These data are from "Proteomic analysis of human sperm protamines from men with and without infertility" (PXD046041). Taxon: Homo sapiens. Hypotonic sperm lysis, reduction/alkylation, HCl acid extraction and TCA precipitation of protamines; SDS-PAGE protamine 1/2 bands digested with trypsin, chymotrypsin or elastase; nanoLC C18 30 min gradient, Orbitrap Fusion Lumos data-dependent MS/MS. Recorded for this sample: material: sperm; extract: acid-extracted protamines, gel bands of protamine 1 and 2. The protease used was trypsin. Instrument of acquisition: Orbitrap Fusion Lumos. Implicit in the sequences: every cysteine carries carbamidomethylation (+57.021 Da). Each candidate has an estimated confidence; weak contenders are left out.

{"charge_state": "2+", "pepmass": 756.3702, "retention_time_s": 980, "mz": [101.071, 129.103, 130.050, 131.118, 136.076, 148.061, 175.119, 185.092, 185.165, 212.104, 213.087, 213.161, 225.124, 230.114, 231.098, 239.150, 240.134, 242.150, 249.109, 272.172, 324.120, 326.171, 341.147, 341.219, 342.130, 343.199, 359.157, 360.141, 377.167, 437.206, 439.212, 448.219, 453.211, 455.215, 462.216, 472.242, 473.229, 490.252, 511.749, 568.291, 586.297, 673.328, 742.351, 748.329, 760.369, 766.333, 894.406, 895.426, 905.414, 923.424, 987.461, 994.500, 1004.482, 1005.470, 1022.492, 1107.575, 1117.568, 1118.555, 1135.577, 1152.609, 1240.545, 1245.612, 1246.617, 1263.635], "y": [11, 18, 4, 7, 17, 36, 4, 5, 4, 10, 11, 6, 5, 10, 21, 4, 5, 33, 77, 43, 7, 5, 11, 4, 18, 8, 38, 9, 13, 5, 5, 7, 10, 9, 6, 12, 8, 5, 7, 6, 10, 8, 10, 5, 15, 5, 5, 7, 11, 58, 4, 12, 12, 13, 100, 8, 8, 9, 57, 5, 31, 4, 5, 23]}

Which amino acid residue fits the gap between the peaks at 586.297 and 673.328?
Gap: 87.031 | Match: serine (S) | Residue mass: 87.032

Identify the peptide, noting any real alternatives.
KQGGSQSSYVLQTE, high, 99%

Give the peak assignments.
y1	148.061
y2	249.109
y3	377.167
y4	490.252
b6	586.297
b7	673.328
b9	923.424
b9++	462.216
b10	1022.492
b10++	511.749
b11	1135.577
b11++	568.291
b12	1263.635
y1-H2O	130.050
y2-H2O	231.098
y3-H2O	359.157
y3-NH3	360.141
y4-H2O	472.242
y4-NH3	473.229
b2-H2O	239.150
b2-NH3	240.134
b8-H2O	742.351
b9-H2O	905.414
b9-H2O++	453.211
b10-H2O	1004.482
b10-NH3	1005.470
b11-H2O	1117.568
b11-NH3	1118.555
b12-NH3	1246.617
a9	895.426
a10	994.500
a11	1107.575
VL-CO internal	185.165
QT-H2O internal	212.104
VL internal	213.161
QT internal	230.114
LQ internal	242.150
VLQ internal	341.219
LQT internal	343.199
SSYV internal	437.206
imm. Q	101.071
imm. Y	136.076

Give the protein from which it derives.
Semenogelin-1 (SEMG1, P04279), residues 186 to 199.

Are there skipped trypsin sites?
It contains 1, located after K1.